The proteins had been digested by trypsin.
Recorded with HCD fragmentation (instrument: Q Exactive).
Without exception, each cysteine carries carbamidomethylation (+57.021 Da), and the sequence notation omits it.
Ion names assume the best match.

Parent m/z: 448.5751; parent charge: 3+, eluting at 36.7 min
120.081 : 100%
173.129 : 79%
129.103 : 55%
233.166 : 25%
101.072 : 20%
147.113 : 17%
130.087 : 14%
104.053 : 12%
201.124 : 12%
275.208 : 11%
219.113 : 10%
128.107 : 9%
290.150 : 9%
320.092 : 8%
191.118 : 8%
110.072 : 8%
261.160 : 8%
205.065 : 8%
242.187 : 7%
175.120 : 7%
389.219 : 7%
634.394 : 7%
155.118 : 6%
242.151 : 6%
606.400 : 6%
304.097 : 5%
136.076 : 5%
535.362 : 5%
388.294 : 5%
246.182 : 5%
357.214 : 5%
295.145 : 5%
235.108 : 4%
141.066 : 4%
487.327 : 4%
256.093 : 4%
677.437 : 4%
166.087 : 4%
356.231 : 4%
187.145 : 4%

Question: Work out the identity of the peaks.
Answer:
| m/z | ion |
|---|---|
| 147.11 | y1 +K |
| 275.21 | y2 +K |
| 388.29 | y3 +L |
| 535.36 | y4 +F |
| 606.40 | y5 +A |
| 677.44 | y6 +A |
| 201.12 | b2 +TV |
| 129.10 | y1-H2O |
| 130.09 | y1-NH3 |
| 173.13 | a2 |
| 191.12 | int. FA-CO |
| 205.07 | int. M[Oxidation]G |
| 219.11 | int. FA |
| 233.17 | int. FL-CO |
| 242.19 | int. LK |
| 261.16 | int. FL |
| 290.15 | int. FAA |
| 320.09 | int. M[Oxidation]GD |
| 104.05 | imm(M) |
| 120.08 | imm(F) |

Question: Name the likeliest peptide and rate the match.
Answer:
1. TVM[Oxidation]GDFAAFLKK 0.99

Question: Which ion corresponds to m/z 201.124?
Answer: The peak at m/z 201.124 is b2: the first 2 residues (TV), charge 1+.